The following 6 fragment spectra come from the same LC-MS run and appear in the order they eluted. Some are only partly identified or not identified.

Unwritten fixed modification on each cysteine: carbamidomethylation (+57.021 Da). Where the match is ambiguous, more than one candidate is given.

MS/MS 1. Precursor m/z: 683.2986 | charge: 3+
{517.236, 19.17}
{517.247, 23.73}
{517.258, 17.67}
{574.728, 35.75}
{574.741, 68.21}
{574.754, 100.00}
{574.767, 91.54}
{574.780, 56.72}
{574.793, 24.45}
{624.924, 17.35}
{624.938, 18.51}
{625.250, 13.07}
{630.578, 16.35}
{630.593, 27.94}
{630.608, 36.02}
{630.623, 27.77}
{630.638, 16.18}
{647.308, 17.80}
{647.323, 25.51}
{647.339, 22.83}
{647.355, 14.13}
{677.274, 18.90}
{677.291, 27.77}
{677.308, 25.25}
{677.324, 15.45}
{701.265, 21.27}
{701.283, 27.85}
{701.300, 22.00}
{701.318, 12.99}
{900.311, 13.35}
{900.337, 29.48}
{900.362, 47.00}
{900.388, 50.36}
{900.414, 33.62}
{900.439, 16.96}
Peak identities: y(6) = 647.32; y(9)++ +RDD = 517.25; y(10)++ +D = 574.75; y(17)+++ = 630.61; b(9) = 900.39; b(13)++ = 701.28; y(12)-H2O++ = 701.32; b(17)-NH3++ = 900.36; precursor-H2O+++ = 677.29
Sequence: ASPSGNDRDDRDDAACLGR
Match confidence: tentative

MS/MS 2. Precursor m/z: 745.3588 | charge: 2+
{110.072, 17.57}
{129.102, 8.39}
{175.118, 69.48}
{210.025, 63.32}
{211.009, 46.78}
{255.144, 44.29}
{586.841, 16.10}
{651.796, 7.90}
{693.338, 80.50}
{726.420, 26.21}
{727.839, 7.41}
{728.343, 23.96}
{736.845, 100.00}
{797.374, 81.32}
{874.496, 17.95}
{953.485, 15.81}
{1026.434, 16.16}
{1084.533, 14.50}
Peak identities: y(1) +R = 175.12; y(6) = 797.37; y(8) +ND = 1026.43; b(6) = 693.34; b(8) +FI = 953.49; b(9) +M = 1084.53; y(10)-NH3++ = 651.80; precursor-NH3++ = 736.85; imm. H = 110.07
Sequence: GLHRNDFIMCAR
Match confidence: fairly confident
Monoisotopic mass: 1488.7078 Da; Error: -3.2 ppm; Bond coverage: 5 of 11; Taxon: Pseudomonas putida

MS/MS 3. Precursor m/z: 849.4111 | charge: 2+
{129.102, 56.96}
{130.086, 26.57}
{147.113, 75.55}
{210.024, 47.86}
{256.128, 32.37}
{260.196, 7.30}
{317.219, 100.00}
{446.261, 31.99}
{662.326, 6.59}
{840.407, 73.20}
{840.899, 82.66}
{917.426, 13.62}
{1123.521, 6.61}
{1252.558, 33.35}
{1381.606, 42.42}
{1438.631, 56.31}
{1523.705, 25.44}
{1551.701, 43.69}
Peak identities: y(1) +K = 147.11; y(2) +L = 260.20; y(3) +G = 317.22; y(4) +E = 446.26; y(9) = 917.43; y(12)++ +SYR = 662.33; b(11) = 1123.52; b(12) +E = 1252.56; b(13) +E = 1381.61; b(14) +G = 1438.63; b(15) +L = 1551.70; y(1)-H2O = 129.10; y(1)-NH3 = 130.09; b(3)-H2O = 256.13; precursor-H2O++ = 840.41; precursor-NH3++ = 840.90
Sequence: SSVTSYRGPGMEEGLK
Match confidence: fairly confident
Monoisotopic mass: 1696.8090 Da; Error: -0.8 ppm; Bond coverage: 7 of 15; Taxon: Pseudomonas putida

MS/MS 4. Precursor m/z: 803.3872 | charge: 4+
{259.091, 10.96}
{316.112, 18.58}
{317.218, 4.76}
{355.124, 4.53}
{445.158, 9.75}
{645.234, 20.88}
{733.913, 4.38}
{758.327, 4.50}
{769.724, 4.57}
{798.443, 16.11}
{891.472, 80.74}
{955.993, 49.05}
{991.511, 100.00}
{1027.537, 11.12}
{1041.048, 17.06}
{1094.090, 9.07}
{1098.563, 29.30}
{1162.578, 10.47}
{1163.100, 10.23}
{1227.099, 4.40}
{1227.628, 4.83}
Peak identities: y(3) +GIK = 317.22; y(10) = 1027.54; y(14)++ = 733.91; y(15)++ +E = 798.44; y(17)++ +GE = 891.47; y(18)++ +E = 955.99; y(19)++ +A = 991.51; y(20)++ +V = 1041.05; y(21)++ +D = 1098.56; y(22)++ +Q = 1162.58; y(23)++ +E = 1227.10; b(3) +DAE = 316.11; b(4) +E = 445.16; b(6) +EA = 645.23; b(7) +L = 758.33; EE internal = 259.09
Sequence: DAEEEALEQDVAEGEEAVRIPGPSEKDGIK
Match confidence: leaning
Alternative assignments: DAEEEALDQEVAEGEEAVRIPGPSEKDGIK, doubtful
Another sequence also explains some of the peaks.

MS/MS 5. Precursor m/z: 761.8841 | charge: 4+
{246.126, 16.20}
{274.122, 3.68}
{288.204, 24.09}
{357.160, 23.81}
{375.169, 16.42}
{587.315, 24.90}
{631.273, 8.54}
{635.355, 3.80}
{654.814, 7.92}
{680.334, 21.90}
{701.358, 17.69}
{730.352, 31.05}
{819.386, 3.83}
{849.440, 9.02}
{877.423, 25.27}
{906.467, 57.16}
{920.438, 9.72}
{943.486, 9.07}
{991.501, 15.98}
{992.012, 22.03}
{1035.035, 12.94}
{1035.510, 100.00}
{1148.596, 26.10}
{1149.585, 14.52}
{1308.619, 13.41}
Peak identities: y(2) +LR = 288.20; y(5) +PSD = 587.32; y(6) +N = 701.36; y(8) +EI = 943.49; y(17)++ = 991.50; y(18)++ +S = 1035.04; b(7) = 730.35; b(8) +F = 877.42; y(20)-NH3++ = 1149.59
Sequence: HTSFSAVFVSPEIDDKVEIEINPSDLR
Match confidence: fairly confident
Monoisotopic mass: 3043.5138 Da; Error: -2.1 ppm; Bond coverage: 8 of 26; Taxon: Pseudomonas putida

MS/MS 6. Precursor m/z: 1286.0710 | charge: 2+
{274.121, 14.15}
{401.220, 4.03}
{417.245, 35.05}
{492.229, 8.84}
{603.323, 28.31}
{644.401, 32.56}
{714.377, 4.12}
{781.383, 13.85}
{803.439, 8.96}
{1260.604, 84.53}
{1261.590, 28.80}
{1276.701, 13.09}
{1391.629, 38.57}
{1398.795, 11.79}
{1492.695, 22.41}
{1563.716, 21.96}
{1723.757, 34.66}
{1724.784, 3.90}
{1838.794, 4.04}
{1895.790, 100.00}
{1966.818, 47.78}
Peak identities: y(3) +LER = 417.25; y(4) +W = 603.32; y(6) +SL = 803.44; y(11) = 1260.60; y(12) +M = 1391.63; y(13) +T = 1492.70; y(14) +A = 1563.72; y(15) +C = 1723.76; y(16) +D = 1838.79; y(17) +G = 1895.79; y(18) +A = 1966.82; b(4) = 492.23; LC internal = 274.12
Sequence: FALCLAGDCATMGGNNDSLWLER
Match confidence: confident
Monoisotopic mass: 2570.1352 Da; Error: -3.0 ppm; Bond coverage: 12 of 22; Taxon: Pseudomonas putida

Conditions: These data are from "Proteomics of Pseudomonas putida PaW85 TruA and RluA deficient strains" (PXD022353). Biological source: Pseudomonas putida KT2440. Cells grown in M9 glucose + casamino acids to mid-log (OD580 ~1.0); whole-cell proteome trypsin digested; label-free LC-MS/MS on Agilent 1200 nanoLC with LTQ Orbitrap XL; MaxQuant/Perseus quantification. Sample conditions: strain: PaW85 (KT2440 isogenic); material: whole cells; genotype: truA deletion; medium: M9 glucose + casamino acids; time: mid-log phase. The peptides result from digestion with trypsin. MS/MS acquired on LTQ Orbitrap XL.